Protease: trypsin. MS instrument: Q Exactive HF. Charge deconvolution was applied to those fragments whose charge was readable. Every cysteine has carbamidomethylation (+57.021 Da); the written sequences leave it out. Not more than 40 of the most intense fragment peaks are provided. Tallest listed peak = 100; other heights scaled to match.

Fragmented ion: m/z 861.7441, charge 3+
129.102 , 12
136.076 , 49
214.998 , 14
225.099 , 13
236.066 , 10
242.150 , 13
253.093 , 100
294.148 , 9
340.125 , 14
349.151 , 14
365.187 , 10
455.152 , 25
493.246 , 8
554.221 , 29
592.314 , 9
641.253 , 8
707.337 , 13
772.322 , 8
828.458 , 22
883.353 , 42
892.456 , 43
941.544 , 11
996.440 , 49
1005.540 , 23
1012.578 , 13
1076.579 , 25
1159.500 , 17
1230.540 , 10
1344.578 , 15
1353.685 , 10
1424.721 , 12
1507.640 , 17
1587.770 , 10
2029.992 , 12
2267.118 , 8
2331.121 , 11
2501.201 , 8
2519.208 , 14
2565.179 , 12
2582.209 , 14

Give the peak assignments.
- y2+ +M[Oxidation]K, 294.148
- y3+ +A, 365.187
- y4+ +Q, 493.246
- y5+ +V, 592.314
- y6+ +D, 707.337
- y8+ +GK, 892.456
- y9+ +I, 1005.540
- y10+ +A, 1076.579
- y12+ +NY, 1353.685
- y13+ +A, 1424.721
- y14+ +Y, 1587.770
- y18+, 2029.992
- y21+ +SDV, 2331.121
- b2+ +DH, 253.093
- b3+ +S, 340.125
- b4+ +D, 455.152
- b5+ +V, 554.221
- b6+ +S, 641.253
- b8+ +NQ, 883.353
- b9+ +L, 996.440
- b10+ +Y, 1159.500
- b11+ +A, 1230.540
- b12+ +N, 1344.578
- b13+ +Y, 1507.640
- y1-H2O+, 129.102
- y8-CH4SO+, 828.458
- y9-CH4SO+, 941.544
- y10-CH4SO+, 1012.578
- y21-CH4SO+, 2267.118
- a2+, 225.099
- int QL, 242.150
- int YAN, 349.151
- Y immonium, 136.076

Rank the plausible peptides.
DHSDVSNQLYANYAIGKDVQAM[Oxidation]K (0.99)

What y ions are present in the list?
y2, y3, y4, y5, y6, y8, y9, y10, y12, y13, y14, y18 and y21.

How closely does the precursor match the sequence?
Error in ppm: +1.3 (calculated m/z 861.7430).

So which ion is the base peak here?
The ion b2+ accounts for m/z 253.093: the first 2 residues (DH), charge 1+.